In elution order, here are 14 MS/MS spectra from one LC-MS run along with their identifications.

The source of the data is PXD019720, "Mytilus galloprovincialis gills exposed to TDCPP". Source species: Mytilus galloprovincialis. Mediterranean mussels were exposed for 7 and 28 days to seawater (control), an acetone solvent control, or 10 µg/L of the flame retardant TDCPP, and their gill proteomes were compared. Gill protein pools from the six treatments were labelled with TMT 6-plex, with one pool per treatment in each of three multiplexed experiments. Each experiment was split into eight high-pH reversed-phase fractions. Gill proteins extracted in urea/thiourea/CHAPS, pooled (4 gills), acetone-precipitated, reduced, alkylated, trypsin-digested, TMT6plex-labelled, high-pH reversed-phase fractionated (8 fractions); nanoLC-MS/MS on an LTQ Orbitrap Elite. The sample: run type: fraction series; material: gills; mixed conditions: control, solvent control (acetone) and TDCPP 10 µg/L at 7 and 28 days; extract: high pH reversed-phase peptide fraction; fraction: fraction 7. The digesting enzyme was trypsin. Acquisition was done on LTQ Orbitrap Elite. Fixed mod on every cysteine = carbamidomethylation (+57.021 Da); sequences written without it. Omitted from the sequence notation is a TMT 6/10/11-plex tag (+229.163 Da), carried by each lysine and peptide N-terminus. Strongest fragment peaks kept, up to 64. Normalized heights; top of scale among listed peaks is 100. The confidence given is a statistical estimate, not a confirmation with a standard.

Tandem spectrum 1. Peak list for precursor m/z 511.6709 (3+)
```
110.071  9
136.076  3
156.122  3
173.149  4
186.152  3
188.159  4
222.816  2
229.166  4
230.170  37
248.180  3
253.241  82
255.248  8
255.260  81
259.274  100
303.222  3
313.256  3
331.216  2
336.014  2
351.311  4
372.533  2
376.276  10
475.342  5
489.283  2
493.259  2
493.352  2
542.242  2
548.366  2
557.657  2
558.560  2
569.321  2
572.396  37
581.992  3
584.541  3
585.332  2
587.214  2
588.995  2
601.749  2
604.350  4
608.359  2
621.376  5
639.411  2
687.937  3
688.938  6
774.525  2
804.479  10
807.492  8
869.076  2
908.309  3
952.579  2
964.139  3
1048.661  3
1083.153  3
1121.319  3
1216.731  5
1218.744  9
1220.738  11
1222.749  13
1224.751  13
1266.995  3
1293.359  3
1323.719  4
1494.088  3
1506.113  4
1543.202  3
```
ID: TTTAKPVK (90%)
Elemental formula: C61[13C]12H128N13[15N]3O18
Precursor error: +0.2 ppm
Intensity explained: 17%
Cleavages seen: 5 of 7
Peaks accounted for: 230.170 -> intact tag | 303.222 -> a1 | 331.216 -> b1 | 376.276 -> y1 | 475.342 -> y2 | 572.396 -> y3 | 604.350 -> b4

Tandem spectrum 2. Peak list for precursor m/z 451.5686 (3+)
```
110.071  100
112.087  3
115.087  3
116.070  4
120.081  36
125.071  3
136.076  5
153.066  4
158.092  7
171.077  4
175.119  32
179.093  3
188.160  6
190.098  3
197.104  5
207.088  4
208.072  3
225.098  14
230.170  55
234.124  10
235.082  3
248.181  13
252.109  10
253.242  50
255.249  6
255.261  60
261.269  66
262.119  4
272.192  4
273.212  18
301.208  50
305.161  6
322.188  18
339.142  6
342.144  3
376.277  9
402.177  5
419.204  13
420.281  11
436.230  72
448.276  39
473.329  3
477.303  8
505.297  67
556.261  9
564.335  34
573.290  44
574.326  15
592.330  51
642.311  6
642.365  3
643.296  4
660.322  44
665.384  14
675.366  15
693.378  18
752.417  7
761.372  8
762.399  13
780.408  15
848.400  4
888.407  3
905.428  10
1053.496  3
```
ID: AFGSTSHNFR (99%)
Elemental formula: C57[13C]4H90N17[15N]O17
Precursor error: +0.3 ppm
Intensity explained: 76%
Cleavages seen: 9 of 9
Peaks accounted for: 110.071 -> immonium H | 112.087 -> immonium R-NH3 | 120.081 -> immonium F | 158.092 -> y1-NH3 | 175.119 -> y1 | 197.104 -> internal SH-CO | 207.088 -> internal SH-H2O | 225.098 -> internal SH | 230.170 -> intact tag | 234.124 -> internal NF-CO | 252.109 -> internal HN | 262.119 -> internal NF | 273.212 -> a1 | 301.208 -> b1 | 305.161 -> y2-NH3 | 322.188 -> y2 | 339.142 -> internal SHN | 419.204 -> y3-NH3 | 420.281 -> a2 | 436.230 -> y3 | 448.276 -> b2 | 477.303 -> a3 | 505.297 -> b3 | 556.261 -> y4-NH3 | 564.335 -> a4 | 573.290 -> y4 | 592.330 -> b4 | 642.311 -> y5-H2O | 643.296 -> y5-NH3 | 660.322 -> y5 | 665.384 -> a5 | 675.366 -> b5-H2O | 693.378 -> b5 | 752.417 -> a6 | 761.372 -> y6 | 762.399 -> b6-H2O | 780.408 -> b6 | 848.400 -> y7 | 905.428 -> y8

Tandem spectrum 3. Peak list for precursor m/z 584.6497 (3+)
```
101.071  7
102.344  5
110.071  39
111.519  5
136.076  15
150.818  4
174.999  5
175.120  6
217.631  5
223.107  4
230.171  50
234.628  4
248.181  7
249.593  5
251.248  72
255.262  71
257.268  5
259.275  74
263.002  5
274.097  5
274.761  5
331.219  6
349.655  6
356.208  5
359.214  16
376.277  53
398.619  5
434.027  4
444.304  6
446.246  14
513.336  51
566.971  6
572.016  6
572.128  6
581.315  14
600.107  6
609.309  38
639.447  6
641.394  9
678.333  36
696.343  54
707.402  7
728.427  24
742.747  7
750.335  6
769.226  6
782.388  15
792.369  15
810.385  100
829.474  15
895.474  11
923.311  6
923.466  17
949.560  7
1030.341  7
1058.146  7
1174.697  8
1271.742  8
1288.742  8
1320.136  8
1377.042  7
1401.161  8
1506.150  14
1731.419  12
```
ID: ESYSNLTSQHK (99%)
Elemental formula: C70[13C]8H124N18[15N]2O25
Precursor error: +1.0 ppm
Intensity explained: 57%
Cleavages seen: 10 of 10
Peaks accounted for: 101.071 -> immonium Q | 110.071 -> immonium H | 136.076 -> immonium Y | 230.171 -> intact tag | 331.219 -> a1 | 356.208 -> y4-NH3^2 | 359.214 -> b1 | 376.277 -> y1 | 446.246 -> b2 | 513.336 -> y2 | 581.315 -> a3 | 609.309 -> b3 | 641.394 -> y3 | 678.333 -> b4-H2O | 696.343 -> b4 | 728.427 -> y4 | 782.388 -> a5 | 792.369 -> b5-H2O | 810.385 -> b5 | 829.474 -> y5 | 895.474 -> a6 | 923.466 -> b6

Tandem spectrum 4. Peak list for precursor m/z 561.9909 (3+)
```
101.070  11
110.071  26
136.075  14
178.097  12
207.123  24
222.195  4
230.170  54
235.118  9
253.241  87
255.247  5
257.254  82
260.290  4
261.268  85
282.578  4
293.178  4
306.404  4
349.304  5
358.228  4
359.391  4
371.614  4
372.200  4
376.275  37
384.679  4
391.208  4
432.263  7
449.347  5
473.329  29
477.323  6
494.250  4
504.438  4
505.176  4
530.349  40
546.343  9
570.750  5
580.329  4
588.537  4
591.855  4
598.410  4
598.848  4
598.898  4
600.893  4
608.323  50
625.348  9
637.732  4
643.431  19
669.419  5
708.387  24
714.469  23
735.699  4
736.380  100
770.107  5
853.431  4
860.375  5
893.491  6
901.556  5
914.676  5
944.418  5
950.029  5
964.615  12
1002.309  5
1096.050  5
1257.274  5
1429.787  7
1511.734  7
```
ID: QSYQPHALGPK (99%)
Elemental formula: C71[13C]8H124N18[15N]2O20
Precursor error: -0.1 ppm
Intensity explained: 46%
Cleavages seen: 8 of 10
Peaks accounted for: 101.070 -> immonium Q | 110.071 -> immonium H | 136.075 -> immonium Y | 230.170 -> intact tag | 358.228 -> b1 | 376.275 -> y1 | 473.329 -> y2 | 530.349 -> y3 | 580.329 -> a3 | 608.323 -> b3 | 643.431 -> y4 | 708.387 -> a4 | 714.469 -> y5 | 736.380 -> b4

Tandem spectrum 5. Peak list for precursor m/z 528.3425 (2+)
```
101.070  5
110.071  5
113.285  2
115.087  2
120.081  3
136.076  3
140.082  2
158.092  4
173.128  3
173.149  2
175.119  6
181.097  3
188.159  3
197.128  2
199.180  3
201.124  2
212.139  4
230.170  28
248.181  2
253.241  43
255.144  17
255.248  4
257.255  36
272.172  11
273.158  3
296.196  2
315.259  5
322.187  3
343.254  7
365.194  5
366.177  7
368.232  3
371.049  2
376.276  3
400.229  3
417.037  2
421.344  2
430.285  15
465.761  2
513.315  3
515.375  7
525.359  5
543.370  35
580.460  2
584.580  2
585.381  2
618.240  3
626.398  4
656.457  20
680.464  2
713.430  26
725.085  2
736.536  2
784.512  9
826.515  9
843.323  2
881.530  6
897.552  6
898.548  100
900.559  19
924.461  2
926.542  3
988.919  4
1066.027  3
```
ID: ISIIQPR (85%)
Elemental formula: C45[13C]4H87N12[15N]O12
Precursor error: +0.3 ppm
Intensity explained: 40%
Cleavages seen: 6 of 6
Peaks accounted for: 101.070 -> immonium Q | 158.092 -> y1-NH3 | 175.119 -> y1 | 230.170 -> intact tag | 255.144 -> y2-NH3 | 272.172 -> y2 | 315.259 -> a1 | 343.254 -> b1 | 400.229 -> y3 | 430.285 -> b2 | 513.315 -> y4 | 515.375 -> a3 | 525.359 -> b3-H2O | 543.370 -> b3 | 626.398 -> y5 | 656.457 -> b4 | 713.430 -> y6 | 784.512 -> b5

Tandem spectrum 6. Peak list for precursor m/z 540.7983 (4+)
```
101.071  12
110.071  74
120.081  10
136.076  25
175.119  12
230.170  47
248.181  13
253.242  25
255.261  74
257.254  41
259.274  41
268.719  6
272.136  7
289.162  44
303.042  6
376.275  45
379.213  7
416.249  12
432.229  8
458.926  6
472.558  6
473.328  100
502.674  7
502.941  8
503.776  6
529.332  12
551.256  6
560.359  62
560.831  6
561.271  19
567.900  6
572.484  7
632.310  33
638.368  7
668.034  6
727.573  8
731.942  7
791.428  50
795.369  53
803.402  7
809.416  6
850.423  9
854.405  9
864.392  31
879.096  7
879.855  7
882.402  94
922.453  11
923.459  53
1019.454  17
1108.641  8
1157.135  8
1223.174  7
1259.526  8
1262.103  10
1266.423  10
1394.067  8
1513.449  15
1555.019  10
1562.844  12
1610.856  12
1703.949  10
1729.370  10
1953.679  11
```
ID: DSEAYSHLLNQISPK (99%)
Elemental formula: C90[13C]8H156N22[15N]2O30
Precursor error: +0.6 ppm
Intensity explained: 48%
Cleavages seen: 9 of 14
Peaks accounted for: 101.071 -> immonium Q | 110.071 -> immonium H | 136.076 -> immonium Y | 230.170 -> intact tag | 376.275 -> y1 | 432.229 -> b2 | 473.328 -> y2 | 560.359 -> y3 | 561.271 -> b3 | 632.310 -> b4 | 795.369 -> b5 | 854.405 -> a6 | 864.392 -> b6-H2O | 882.402 -> b6 | 1019.454 -> b7

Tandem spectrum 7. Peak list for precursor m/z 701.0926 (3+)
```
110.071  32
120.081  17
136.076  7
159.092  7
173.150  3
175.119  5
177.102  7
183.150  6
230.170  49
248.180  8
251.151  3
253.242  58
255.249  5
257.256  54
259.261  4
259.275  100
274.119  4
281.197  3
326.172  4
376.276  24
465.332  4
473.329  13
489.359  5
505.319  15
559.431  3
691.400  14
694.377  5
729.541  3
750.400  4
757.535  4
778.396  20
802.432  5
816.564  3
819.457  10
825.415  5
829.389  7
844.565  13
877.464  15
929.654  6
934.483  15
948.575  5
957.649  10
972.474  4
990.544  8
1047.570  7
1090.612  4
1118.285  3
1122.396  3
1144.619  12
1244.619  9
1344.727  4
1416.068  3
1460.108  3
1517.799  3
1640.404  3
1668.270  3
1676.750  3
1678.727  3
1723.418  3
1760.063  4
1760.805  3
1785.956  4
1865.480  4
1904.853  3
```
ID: KGISLPLDQWEK (99%)
Elemental formula: C89[13C]12H164N19[15N]3O25
Precursor error: +0.4 ppm
Intensity explained: 30%
Cleavages seen: 9 of 11
Peaks accounted for: 159.092 -> immonium W | 230.170 -> intact tag | 326.172 -> internal PLD | 376.276 -> y1 | 505.319 -> y2 | 559.431 -> a1 | 691.400 -> y3 | 729.541 -> a3 | 757.535 -> b3 | 802.432 -> y4-NH3 | 819.457 -> y4 | 844.565 -> b4 | 929.654 -> a5 | 934.483 -> y5 | 957.649 -> b5 | 1047.570 -> y6 | 1144.619 -> y7 | 1344.727 -> y9

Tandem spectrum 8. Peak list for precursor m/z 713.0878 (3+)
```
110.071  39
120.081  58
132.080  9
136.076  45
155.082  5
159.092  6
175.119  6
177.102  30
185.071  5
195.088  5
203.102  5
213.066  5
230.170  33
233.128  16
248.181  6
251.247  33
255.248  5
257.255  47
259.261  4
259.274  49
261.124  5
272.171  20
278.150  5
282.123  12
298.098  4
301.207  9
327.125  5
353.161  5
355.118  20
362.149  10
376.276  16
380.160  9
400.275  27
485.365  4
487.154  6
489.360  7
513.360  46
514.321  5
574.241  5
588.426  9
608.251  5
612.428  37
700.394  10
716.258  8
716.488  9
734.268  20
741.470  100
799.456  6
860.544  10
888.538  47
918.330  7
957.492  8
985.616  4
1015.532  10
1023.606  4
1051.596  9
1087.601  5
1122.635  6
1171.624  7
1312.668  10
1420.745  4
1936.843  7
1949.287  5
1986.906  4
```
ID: GNLWVTDVGLHQVIK (85%)
Elemental formula: C93[13C]8H163N23[15N]2O25
Precursor error: -2.1 ppm
Intensity explained: 16%
Cleavages seen: 9 of 14
Peaks accounted for: 110.071 -> immonium H | 159.092 -> immonium W | 230.170 -> intact tag | 376.276 -> y1 | 489.360 -> y2 | 514.321 -> b3 | 588.426 -> y3 | 700.394 -> b4 | 716.488 -> y4 | 799.456 -> b5 | 1015.532 -> b7 | 1171.624 -> b9

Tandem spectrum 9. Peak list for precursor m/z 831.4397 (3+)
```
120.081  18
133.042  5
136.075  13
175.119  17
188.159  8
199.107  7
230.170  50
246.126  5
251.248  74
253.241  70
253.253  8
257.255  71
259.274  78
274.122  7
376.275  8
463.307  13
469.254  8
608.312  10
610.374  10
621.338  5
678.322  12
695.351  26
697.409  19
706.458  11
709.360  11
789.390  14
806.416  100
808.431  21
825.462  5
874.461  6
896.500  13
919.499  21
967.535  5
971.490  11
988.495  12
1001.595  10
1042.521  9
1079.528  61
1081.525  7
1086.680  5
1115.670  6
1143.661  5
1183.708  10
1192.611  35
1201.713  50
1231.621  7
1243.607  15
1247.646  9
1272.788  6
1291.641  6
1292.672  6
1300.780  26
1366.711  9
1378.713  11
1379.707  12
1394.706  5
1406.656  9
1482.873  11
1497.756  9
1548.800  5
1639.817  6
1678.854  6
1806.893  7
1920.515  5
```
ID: YLDRNNIEFMAAQSFSK (90%)
Elemental formula: C106[13C]8H176N26[15N]2O32S
Precursor error: +1.5 ppm
Intensity explained: 19%
Cleavages seen: 10 of 16
Peaks accounted for: 120.081 -> immonium F | 136.075 -> immonium Y | 230.170 -> intact tag | 376.275 -> y1 | 463.307 -> y2 | 610.374 -> y3 | 621.338 -> b3 | 697.409 -> y4 | 808.431 -> y5-NH3 | 825.462 -> y5 | 874.461 -> b5-NH3 | 896.500 -> y6 | 967.535 -> y7 | 988.495 -> b6-NH3 | 1247.646 -> b8 | 1394.706 -> b9
Likely co-fragmented peptide: VKEEGLSVICIPTSFQAR/3 at m/z 831.47, with 175.119 -> y1 | 608.312 -> y5 | 709.360 -> y6 | 806.416 -> y7 | 919.499 -> y8 | 1001.595 -> b5 | 1079.528 -> y9 | 1192.611 -> y10 | 1201.713 -> b7 | 1300.780 -> b8 | 1378.713 -> y12 | 1806.893 -> y16

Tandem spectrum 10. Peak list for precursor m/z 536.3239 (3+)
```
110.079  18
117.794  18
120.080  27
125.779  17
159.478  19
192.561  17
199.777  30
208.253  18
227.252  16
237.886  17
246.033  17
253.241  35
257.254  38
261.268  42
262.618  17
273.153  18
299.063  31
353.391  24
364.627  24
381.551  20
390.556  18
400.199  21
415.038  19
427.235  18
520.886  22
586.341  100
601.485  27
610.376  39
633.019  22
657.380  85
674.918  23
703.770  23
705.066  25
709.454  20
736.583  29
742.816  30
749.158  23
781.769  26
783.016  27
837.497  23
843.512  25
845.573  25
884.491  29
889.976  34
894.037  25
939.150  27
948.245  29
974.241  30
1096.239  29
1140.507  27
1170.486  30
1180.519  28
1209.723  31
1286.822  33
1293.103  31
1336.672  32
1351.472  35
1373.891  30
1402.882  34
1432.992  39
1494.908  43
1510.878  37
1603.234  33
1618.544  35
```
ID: ELNAIGGLFSK (95%)
Elemental formula: C68[13C]8H125N15[15N]2O20
Precursor error: +0.2 ppm
Intensity explained: 16%
Cleavages seen: 5 of 10
Peaks accounted for: 120.080 -> immonium F | 586.341 -> b3 | 610.376 -> y3 | 657.380 -> b4 | 837.497 -> y6 | 884.491 -> b7

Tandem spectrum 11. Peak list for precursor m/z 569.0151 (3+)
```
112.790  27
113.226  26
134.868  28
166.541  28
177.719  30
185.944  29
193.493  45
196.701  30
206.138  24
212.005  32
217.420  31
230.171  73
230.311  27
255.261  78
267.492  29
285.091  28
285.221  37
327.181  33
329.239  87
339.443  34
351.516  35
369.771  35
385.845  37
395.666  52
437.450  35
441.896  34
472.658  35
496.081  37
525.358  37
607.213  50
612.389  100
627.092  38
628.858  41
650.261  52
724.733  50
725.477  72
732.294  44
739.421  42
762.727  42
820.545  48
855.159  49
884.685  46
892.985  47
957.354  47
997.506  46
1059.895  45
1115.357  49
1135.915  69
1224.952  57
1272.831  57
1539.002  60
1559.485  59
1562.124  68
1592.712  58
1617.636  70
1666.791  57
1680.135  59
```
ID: VPVSLIQSFEK (90%)
Elemental formula: C74[13C]8H135N15[15N]2O21
Precursor error: +0.4 ppm
Intensity explained: 18%
Cleavages seen: 5 of 10
Peaks accounted for: 230.171 -> intact tag | 329.239 -> b1 | 525.358 -> b3 | 612.389 -> b4 | 725.477 -> b5 | 739.421 -> y4 | 820.545 -> b6-H2O

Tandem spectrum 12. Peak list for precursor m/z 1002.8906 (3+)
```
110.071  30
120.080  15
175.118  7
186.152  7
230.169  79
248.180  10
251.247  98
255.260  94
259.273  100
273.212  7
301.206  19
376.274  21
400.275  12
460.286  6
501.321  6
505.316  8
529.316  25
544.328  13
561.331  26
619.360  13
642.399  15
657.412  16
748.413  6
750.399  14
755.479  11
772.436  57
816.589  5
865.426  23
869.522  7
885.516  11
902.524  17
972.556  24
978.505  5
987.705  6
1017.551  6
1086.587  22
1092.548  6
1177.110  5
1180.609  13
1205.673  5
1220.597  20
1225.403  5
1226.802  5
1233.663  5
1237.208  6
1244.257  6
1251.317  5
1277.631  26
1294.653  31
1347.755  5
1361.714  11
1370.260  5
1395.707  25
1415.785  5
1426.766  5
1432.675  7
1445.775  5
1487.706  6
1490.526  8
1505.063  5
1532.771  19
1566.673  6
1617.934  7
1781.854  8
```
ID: AVELLNKFENIGGANLDMNEK (99%)
Elemental formula: C124[13C]12H223N30[15N]3O40S
Precursor error: +1.2 ppm
Intensity explained: 32%
Cleavages seen: 15 of 20
Peaks accounted for: 120.080 -> immonium F | 230.169 -> intact tag | 273.212 -> a1 | 301.206 -> b1 | 376.274 -> y1 | 400.275 -> b2 | 501.321 -> a3 | 505.316 -> y2 | 529.316 -> b3 | 619.360 -> y3 | 642.399 -> b4 | 748.413 -> internal NKFE | 750.399 -> y4 | 755.479 -> b5 | 865.426 -> y5 | 869.522 -> b6 | 885.516 -> b12-NH3^2 | 978.505 -> y6 | 1092.548 -> y7 | 1220.597 -> y9 | 1277.631 -> y10

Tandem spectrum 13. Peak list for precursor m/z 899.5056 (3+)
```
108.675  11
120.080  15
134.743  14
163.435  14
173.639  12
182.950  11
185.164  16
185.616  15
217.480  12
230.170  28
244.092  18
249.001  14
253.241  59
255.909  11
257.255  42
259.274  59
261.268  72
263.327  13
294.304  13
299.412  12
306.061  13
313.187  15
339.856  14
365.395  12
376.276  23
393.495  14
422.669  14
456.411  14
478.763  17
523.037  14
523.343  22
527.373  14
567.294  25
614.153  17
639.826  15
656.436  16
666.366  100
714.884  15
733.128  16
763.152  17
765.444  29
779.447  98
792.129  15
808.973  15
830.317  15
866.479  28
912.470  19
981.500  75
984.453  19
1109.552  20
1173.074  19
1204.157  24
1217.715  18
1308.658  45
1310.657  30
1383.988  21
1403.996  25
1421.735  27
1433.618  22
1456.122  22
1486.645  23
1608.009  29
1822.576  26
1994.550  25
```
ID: SSYVLSDQQAIVLQAVNQFK (99%)
Elemental formula: C116[13C]8H200N28[15N]2O36
Precursor error: -0.0 ppm
Intensity explained: 35%
Cleavages seen: 11 of 19
Peaks accounted for: 120.080 -> immonium F | 230.170 -> intact tag | 313.187 -> internal QAI | 376.276 -> y1 | 523.343 -> y2 | 567.294 -> b3 | 666.366 -> b4 | 765.444 -> y4 | 779.447 -> b5 | 866.479 -> b6 | 981.500 -> b7 | 1109.552 -> b8 | 1308.658 -> b10 | 1421.735 -> b11

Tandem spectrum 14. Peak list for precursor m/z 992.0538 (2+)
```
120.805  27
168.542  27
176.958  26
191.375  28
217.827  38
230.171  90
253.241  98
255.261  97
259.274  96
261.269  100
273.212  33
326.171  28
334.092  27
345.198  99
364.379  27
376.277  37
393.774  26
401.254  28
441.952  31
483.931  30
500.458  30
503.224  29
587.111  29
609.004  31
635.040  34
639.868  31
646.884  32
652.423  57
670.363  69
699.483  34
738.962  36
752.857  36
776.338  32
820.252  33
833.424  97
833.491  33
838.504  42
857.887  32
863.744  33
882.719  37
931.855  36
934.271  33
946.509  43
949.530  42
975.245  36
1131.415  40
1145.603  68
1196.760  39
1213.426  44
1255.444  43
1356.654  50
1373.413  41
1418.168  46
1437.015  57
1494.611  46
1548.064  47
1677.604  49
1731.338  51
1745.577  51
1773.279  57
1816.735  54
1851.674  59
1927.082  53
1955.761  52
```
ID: DPVEYIAQWLYK (99%)
Elemental formula: C90[13C]8H145N17[15N]2O24
Precursor error: +0.6 ppm
Intensity explained: 22%
Cleavages seen: 7 of 11
Peaks accounted for: 230.171 -> intact tag | 345.198 -> b1 | 376.277 -> y1 | 652.423 -> y3 | 670.363 -> b4 | 833.424 -> b5 | 838.504 -> y4 | 946.509 -> b6 | 949.530 -> y5-NH3 | 1145.603 -> b8